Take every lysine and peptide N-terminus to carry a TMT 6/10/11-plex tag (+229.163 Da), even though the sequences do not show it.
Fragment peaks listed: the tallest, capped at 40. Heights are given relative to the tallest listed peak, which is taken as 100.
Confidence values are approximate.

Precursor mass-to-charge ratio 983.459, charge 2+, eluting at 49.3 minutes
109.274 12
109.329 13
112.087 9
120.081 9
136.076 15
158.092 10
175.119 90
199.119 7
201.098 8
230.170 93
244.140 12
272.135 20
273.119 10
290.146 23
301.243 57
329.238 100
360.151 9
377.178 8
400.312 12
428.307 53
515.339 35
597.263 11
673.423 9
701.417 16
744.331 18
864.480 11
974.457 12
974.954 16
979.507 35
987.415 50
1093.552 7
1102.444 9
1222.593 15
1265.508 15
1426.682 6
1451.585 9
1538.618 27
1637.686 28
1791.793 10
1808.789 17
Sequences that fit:
* VVSWYDNEFGYSN[+0.9840]R: confident, 99%
PTMs: deamidation on N13; Molecular formula: C87[13C]4H125N20[15N]O28; Monoisotopic mass: 1964.9107 Da; Matched intensity: 92%; Bonds covered: 13 of 13; Protein: Glyceraldehyde-3-phosphate dehydrogenase (D7RF64); Location: 307-320; Neutral mass: 1964.903 Da; Residues the ladder does not order: none
Annotated peaks: immonium R-NH3 (112.09); immonium F (120.08); immonium Y (136.08); y(1)-NH3 (158.09); y(1) (175.12); whole tag (230.17); y(2)-H2O (272.14); y(2)-NH3 (273.12); y(2) (290.15); a(1) (301.24); b(1) (329.24); y(3)-NH3 (360.15); y(3) (377.18); a(2) (400.31); b(2) (428.31); b(3) (515.34); y(5) (597.26); a(4) (673.42); b(4) (701.42); y(6) (744.33); b(5) (864.48); prec-H2O 2+ (974.46); prec-NH3 2+ (974.95); b(6) (979.51); y(8) (987.42); b(7) (1093.55); y(9) (1102.44); b(8) (1222.59); y(10) (1265.51); b(10) (1426.68); y(11) (1451.59); y(12) (1538.62); y(13) (1637.69); b(13) (1791.79)

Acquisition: The sample material stems from Eriocheir sinensis. Experimental condition: material: androgenic gland. Cleaved with trypsin. Mass spectrometer Q Exactive HF, fragmentation HCD.